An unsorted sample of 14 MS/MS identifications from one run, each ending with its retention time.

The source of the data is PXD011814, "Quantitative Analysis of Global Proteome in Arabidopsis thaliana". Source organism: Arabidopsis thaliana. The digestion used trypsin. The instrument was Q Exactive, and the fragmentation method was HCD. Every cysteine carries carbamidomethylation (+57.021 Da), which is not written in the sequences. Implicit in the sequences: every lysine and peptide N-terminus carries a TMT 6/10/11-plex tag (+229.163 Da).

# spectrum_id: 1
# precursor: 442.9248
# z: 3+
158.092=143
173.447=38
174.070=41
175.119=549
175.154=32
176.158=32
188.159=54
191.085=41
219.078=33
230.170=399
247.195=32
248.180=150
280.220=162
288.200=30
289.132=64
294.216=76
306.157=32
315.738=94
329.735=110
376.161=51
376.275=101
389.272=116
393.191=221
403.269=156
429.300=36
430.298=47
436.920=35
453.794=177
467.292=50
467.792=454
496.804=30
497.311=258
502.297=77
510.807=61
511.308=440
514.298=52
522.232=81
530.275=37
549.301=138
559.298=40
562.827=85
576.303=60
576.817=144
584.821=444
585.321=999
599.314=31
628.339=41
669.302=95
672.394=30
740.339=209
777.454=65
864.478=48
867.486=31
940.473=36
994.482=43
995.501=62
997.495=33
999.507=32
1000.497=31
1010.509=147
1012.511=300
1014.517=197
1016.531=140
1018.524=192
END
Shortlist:
1) KAFESMR (confidence 99%)
Peak annotations: y1 (175.119); y2 (306.157); y3 (393.191); y4 (522.232); y5 (669.302); y6 (740.339); b1²⁺ (294.216); b2²⁺ (329.735); b3²⁺ (403.269); b4²⁺ (467.792); b5²⁺ (511.308); y1-NH3 (158.092); y2-NH3 (289.132); y3-NH3 (376.161); b5-H2O²⁺ (502.297); parent-H2O³⁺ (436.920); whole tag (230.170)
RT (min): 17.1

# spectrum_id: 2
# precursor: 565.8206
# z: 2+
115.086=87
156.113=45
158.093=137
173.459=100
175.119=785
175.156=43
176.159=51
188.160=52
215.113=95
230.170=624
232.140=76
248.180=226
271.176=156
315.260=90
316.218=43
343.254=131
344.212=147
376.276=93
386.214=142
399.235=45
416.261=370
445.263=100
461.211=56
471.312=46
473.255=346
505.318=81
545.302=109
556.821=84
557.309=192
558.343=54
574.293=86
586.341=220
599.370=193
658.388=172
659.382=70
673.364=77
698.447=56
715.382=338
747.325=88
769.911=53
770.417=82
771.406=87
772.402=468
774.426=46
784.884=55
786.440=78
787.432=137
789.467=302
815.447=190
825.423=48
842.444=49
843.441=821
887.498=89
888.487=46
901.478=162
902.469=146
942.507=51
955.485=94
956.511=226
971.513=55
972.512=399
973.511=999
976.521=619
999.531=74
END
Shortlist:
1) NEIEGAIR (confidence 99%)
Peak annotations: y1 (175.119); y4 (416.261); y5 (545.302); y6 (658.388); y7 (787.432); b1 (344.212); b2 (473.255); b3 (586.341); b4 (715.382); b5 (772.402); b6 (843.441); y1-NH3 (158.093); y2-NH3 (271.176); y4-NH3 (399.235); b6-H2O (825.423); a1 (316.218); a2 (445.263); a3 (558.343); a6 (815.447); parent-H2O²⁺ (556.821); parent-NH3²⁺ (557.309); whole tag (230.170)
RT (min): 17.8

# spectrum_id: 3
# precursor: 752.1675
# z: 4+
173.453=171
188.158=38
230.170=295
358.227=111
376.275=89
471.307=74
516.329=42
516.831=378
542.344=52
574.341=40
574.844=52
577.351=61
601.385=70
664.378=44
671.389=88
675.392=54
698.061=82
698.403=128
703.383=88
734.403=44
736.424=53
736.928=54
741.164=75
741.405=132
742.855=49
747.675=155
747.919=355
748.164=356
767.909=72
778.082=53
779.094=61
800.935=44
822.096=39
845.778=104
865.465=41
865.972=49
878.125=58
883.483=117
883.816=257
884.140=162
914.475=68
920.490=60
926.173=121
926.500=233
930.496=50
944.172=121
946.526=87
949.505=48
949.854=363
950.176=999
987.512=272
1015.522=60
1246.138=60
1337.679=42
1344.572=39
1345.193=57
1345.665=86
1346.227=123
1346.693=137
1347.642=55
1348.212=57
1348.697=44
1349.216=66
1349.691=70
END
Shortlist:
1) QLAENETVKEEEDKGNQK (confidence 99%)
Peak annotations: y1 (376.275); y4 (675.392); y5²⁺ (516.831); y6²⁺ (574.341); y8²⁺ (703.383); y9²⁺ (767.909); y10²⁺ (946.526); y11³⁺ (664.378); y12³⁺ (698.061); y14³⁺ (779.094); y15³⁺ (822.096); y16³⁺ (845.778); y17³⁺ (883.483); b1 (358.227); b2 (471.307); b3 (542.344); b4 (671.389); b6 (914.475); b7 (1015.522); b9²⁺ (736.424); b10²⁺ (800.935); b11²⁺ (865.465); b13²⁺ (987.512); parent-H2O⁴⁺ (747.675); parent-NH3⁴⁺ (747.919); whole tag (230.170); y6²⁺ iso1 (574.844); b9²⁺ iso1 (736.928); parent-NH3⁴⁺ iso1 (748.164); b11²⁺ iso1 (865.972); y17³⁺ iso1 (883.816)
RT (min): 17.9

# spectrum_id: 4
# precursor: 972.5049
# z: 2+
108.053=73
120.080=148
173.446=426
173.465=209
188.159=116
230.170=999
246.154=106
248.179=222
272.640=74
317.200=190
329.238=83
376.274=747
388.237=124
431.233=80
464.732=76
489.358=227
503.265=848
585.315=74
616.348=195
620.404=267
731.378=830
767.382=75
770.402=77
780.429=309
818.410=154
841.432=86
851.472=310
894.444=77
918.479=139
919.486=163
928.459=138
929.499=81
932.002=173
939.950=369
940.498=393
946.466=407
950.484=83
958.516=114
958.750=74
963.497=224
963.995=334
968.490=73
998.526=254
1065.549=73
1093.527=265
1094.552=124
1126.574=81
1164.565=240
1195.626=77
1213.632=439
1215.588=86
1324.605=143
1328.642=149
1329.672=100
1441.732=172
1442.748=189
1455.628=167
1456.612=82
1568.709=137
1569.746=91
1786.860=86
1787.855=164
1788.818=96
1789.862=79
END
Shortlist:
1) SADLDSQFACMLK (confidence 99%)
Peak annotations: y1 (376.274); y2 (489.358); y3 (620.404); y4 (780.429); y5 (851.472); y6 (998.526); y7 (1126.574); y8 (1213.632); y9 (1328.642); y10 (1441.732); b1 (317.200); b2 (388.237); b3 (503.265); b4 (616.348); b5 (731.378); b6 (818.410); b7 (946.466); b8 (1093.527); b9 (1164.565); b10 (1324.605); b11 (1455.628); b12 (1568.709); y8-H2O (1195.626); b7-H2O (928.459); parent-H2O²⁺ (963.497); parent-NH3²⁺ (963.995); imm F (120.080); whole tag (230.170); y10 iso1 (1442.748)
RT (min): 31.5

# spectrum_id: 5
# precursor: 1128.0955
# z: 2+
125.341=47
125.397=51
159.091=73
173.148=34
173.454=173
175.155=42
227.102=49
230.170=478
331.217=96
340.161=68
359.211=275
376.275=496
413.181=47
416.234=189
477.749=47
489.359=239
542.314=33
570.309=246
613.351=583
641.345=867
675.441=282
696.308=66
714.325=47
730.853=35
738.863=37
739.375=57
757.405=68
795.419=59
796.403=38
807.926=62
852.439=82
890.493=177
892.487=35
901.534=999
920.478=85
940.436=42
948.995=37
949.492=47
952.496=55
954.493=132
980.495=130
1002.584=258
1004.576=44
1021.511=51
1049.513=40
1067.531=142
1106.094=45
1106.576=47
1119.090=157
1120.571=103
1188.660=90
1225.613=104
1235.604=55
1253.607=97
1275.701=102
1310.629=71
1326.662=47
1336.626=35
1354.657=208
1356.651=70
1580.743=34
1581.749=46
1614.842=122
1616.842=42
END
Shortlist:
1) EGPGAPGGQSWTPEWLK (confidence 99%)
Peak annotations: y1 (376.275); y2 (489.359); y3 (675.441); y5 (901.534); y6 (1002.584); y7 (1188.660); y8 (1275.701); y12 (1614.842); y12²⁺ (807.926); y15²⁺ (920.478); y16²⁺ (948.995); b1 (359.211); b2 (416.234); b4 (570.309); b5 (641.345); b7 (795.419); b8 (852.439); b9 (980.495); b10 (1067.531); b11 (1253.607); b12 (1354.657); b14 (1580.743); b10-H2O (1049.513); b11-H2O (1235.604); a1 (331.217); a4 (542.314); a5 (613.351); a11 (1225.613); a12 (1326.662); parent-H2O²⁺ (1119.090); int PE (227.102); int PGGQ (340.161); int PEW (413.181); imm W (159.091); whole tag (230.170); y16²⁺ iso1 (949.492); b14 iso1 (1581.749)
RT (min): 31.3

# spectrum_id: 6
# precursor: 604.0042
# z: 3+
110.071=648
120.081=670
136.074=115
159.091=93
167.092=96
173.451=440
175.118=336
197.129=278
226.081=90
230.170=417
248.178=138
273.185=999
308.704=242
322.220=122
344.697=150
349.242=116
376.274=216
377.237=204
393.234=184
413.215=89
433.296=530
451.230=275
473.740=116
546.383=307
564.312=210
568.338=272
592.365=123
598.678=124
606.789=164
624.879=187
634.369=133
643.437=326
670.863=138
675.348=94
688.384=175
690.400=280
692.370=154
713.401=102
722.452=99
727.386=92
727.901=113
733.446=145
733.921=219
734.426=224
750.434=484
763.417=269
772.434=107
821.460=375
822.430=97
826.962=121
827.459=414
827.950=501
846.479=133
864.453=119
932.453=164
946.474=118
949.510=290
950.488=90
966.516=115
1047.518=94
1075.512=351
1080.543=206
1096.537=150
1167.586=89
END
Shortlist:
1) FGLSETTDSPLGK (confidence 99%)
Peak annotations: y1 (376.274); y2 (433.296); y3 (546.383); y4 (643.437); y4²⁺ (322.220); b1 (377.237); b4 (634.369); b5 (763.417); b6 (864.453); b8 (1080.543); b9 (1167.586); a1 (349.242); imm F (120.081); whole tag (230.170)
RT (min): 27.6

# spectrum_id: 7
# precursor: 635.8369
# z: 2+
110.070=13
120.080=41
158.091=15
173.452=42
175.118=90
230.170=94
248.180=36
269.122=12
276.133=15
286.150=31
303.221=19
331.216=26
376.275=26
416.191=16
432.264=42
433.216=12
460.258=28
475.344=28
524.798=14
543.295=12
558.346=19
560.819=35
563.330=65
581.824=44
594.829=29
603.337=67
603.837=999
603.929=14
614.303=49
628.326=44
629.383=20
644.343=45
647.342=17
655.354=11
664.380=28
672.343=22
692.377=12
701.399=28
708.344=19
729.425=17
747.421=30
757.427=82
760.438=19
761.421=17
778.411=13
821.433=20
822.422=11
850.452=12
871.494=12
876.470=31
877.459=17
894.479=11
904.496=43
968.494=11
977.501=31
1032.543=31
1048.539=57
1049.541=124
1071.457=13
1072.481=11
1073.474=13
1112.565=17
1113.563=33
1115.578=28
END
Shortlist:
1) TEM[Oxidation]TLFQR (confidence 99%)
Peak annotations: y1 (175.118); y4 (563.330); y5 (664.380); b1 (331.216); b2 (460.258); b4 (708.344); b5 (821.433); b6 (968.494); y1-NH3 (158.091); y2-NH3 (286.150); y3-NH3 (433.216); y5-NH3 (647.342); b3-CH4SO (543.295); b4-CH4SO (644.343); b5-CH4SO (757.427); b6-CH4SO (904.496); a1 (303.221); a2 (432.264); parent-CH4SO²⁺ (603.837); imm F (120.080); whole tag (230.170)
RT (min): 20.2

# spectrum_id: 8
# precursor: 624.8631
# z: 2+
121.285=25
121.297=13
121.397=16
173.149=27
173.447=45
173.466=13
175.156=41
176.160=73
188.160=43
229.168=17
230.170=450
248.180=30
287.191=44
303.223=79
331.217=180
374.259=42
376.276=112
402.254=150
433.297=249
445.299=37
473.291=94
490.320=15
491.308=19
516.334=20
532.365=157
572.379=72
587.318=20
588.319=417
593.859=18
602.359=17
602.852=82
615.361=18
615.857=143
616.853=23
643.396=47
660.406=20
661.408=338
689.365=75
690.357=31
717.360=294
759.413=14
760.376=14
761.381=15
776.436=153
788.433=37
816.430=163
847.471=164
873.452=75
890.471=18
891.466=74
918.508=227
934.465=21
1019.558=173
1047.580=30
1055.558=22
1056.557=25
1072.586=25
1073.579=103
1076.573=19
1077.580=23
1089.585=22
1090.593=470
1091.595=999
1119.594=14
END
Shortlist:
1) TAADEVGK (confidence 99%)
Peak annotations: y1 (376.276); y2 (433.297); y3 (532.365); y4 (661.408); y5 (776.436); y6 (847.471); y7 (918.508); b1 (331.217); b2 (402.254); b3 (473.291); b4 (588.319); b5 (717.360); b6 (816.430); b7 (873.452); y4-H2O (643.396); y5-NH3 (759.413); a1 (303.223); a2 (374.259); a3 (445.299); a5 (689.365); a6 (788.433); parent-H2O²⁺ (615.857); whole tag (230.170)
RT (min): 14.9

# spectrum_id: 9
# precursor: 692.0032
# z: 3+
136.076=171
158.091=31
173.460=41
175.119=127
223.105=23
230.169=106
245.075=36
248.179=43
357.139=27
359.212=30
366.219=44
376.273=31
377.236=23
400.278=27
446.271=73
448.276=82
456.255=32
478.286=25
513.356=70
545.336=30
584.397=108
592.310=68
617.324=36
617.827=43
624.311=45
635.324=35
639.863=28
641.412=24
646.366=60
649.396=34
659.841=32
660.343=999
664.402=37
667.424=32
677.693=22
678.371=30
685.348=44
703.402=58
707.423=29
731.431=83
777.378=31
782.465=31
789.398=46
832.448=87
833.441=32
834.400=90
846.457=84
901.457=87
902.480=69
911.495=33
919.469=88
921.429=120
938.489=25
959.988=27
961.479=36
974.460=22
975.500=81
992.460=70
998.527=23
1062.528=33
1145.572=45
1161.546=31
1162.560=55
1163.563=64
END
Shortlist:
1) FAPTGESYASGSEDGTIR (confidence 99%)
Peak annotations: y1 (175.119); y4 (446.271); y7 (777.378); y8 (834.400); y9 (921.429); y10 (992.460); b1 (377.236); b2 (448.276); b3 (545.336); b4 (646.366); b5 (703.402); b6 (832.448); b7 (919.469); y1-NH3 (158.091); y10-H2O (974.460); b7-H2O (901.457); imm Y (136.076); whole tag (230.169)
RT (min): 22.0

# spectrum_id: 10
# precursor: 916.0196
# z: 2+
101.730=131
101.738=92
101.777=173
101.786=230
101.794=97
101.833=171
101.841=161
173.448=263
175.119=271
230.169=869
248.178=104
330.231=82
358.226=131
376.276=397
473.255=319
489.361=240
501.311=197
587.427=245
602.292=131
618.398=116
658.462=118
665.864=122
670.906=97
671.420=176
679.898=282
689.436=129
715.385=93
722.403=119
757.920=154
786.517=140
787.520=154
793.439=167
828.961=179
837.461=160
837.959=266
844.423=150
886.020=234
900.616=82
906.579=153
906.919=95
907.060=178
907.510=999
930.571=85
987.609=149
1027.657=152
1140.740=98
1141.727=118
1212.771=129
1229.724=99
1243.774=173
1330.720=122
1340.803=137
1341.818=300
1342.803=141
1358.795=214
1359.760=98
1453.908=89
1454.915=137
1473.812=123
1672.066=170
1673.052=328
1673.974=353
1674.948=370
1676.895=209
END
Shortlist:
1) QDELEKELAAAR (confidence 99%)
Peak annotations: y1 (175.119); y5 (501.311); y7 (987.609); y9 (1229.724); y10 (1358.795); y10²⁺ (679.898); y11 (1473.812); b1 (358.226); b2 (473.255); b3 (602.292); b4 (715.385); b5 (844.423); b7 (1330.720); b7²⁺ (665.864); b8²⁺ (722.403); b9²⁺ (757.920); b10²⁺ (793.439); b11²⁺ (828.961); a1 (330.231); parent-NH3²⁺ (907.510); whole tag (230.169)
Another precursor seems to contribute: KAQLQLAEIK [z=2] - y1 (376.276); y2 (489.361); y3 (618.398); b2 (658.462); y4 (689.436); b3 (786.517); b5 (1027.657); b6 (1140.740); b9 (1453.908)
RT (min): 23.3

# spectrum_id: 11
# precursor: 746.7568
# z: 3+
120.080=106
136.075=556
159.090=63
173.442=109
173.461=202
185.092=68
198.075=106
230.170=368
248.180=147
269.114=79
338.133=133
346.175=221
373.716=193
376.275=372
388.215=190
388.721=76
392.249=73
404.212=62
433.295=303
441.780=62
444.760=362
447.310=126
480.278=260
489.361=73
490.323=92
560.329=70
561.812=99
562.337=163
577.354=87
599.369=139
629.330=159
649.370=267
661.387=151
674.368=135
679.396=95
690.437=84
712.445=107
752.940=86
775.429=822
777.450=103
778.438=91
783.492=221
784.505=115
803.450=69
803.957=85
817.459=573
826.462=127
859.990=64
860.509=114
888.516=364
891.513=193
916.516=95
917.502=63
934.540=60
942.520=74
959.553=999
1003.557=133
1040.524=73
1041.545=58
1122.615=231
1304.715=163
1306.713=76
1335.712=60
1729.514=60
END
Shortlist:
1) FLGNNLAYLSVAPSEGK (confidence 99%)
Peak annotations: y1 (376.275); y2 (433.295); y3 (562.337); y4 (649.370); y5²⁺ (373.716); y6 (817.459); y7 (916.516); y8 (1003.557); b2 (490.323); b4 (661.387); b5 (775.429); b6 (888.516); b7 (959.553); b8 (1122.615); b7-NH3 (942.520); b10-H2O (1304.715); int PS (185.092); imm F (120.080); imm Y (136.075); whole tag (230.170)
RT (min): 32.9

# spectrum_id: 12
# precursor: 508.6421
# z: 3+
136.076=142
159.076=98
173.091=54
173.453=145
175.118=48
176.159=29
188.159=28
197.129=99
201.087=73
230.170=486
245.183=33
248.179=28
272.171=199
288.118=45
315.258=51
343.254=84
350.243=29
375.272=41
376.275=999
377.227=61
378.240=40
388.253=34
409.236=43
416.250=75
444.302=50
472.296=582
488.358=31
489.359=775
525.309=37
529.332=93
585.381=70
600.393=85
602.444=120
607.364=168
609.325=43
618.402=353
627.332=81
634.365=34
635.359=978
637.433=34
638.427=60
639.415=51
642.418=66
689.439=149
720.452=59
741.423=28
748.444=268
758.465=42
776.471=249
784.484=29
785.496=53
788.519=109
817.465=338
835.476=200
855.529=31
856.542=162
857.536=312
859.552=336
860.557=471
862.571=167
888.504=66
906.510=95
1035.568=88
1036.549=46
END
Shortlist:
1) IEYISAELK (confidence 99%)
Peak annotations: y1 (376.275); y2 (489.359); y2²⁺ (245.183); y3 (618.402); y4 (689.439); y5 (776.471); b1 (343.254); b2 (472.296); b3 (635.359); b4 (748.444); b5 (835.476); b6 (906.510); y3-H2O (600.393); y5-H2O (758.465); b5-H2O (817.465); b6-H2O (888.504); a1 (315.258); a2 (444.302); a3 (607.364); a4 (720.452); int SA (159.076); int AE-CO (173.091); int AE (201.087); int SAE (288.118); imm Y (136.076); whole tag (230.170)
RT (min): 29.6

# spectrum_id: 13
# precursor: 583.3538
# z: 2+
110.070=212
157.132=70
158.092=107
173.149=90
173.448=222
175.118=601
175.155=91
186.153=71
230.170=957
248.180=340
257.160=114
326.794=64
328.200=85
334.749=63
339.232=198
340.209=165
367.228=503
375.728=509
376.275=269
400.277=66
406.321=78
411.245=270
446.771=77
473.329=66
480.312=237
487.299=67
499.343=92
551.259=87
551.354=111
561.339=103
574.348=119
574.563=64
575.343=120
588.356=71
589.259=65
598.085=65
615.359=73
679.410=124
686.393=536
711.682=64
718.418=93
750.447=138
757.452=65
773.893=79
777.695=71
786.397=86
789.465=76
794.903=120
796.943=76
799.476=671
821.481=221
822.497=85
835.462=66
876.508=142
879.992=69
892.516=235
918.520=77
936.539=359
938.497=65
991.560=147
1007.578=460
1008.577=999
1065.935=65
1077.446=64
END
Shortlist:
1) HIAQAAAVR (confidence 99%)
Peak annotations: y1 (175.118); y5 (487.299); y6 (615.359); y7 (686.393); y8 (799.476); b1 (367.228); b2 (480.312); b3 (551.354); b4 (679.410); b4²⁺ (340.209); b5 (750.447); b5²⁺ (375.728); b6 (821.481); b6²⁺ (411.245); b7 (892.516); b7²⁺ (446.771); y1-NH3 (158.092); y2-NH3 (257.160); y3-NH3 (328.200); a1 (339.232); parent-H2O²⁺ (574.348); imm H (110.070); whole tag (230.170)
RT (min): 11.2

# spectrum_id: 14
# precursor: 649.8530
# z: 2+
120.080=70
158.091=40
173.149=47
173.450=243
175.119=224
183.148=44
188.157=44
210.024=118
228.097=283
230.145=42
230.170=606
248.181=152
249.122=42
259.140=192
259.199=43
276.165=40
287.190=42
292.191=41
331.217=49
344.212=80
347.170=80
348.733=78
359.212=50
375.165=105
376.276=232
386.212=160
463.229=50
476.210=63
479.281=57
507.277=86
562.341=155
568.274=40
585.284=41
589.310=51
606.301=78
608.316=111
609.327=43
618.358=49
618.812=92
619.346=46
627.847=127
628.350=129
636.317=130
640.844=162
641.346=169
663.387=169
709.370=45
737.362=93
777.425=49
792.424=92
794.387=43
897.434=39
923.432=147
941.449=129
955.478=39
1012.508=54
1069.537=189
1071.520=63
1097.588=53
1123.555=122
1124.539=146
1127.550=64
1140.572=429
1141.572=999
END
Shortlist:
1) GGYETGEK (confidence 99%)
Peak annotations: y1 (376.276); y3 (562.341); y4 (663.387); y5 (792.424); y6 (955.478); y7 (1012.508); b1 (287.190); b2 (344.212); b3 (507.277); b4 (636.317); b5 (737.362); b6 (794.387); b7 (923.432); a1 (259.199); a3 (479.281); a5 (709.370); parent-H2O²⁺ (640.844); parent-NH3²⁺ (641.346); whole tag (230.170)
RT (min): 14.1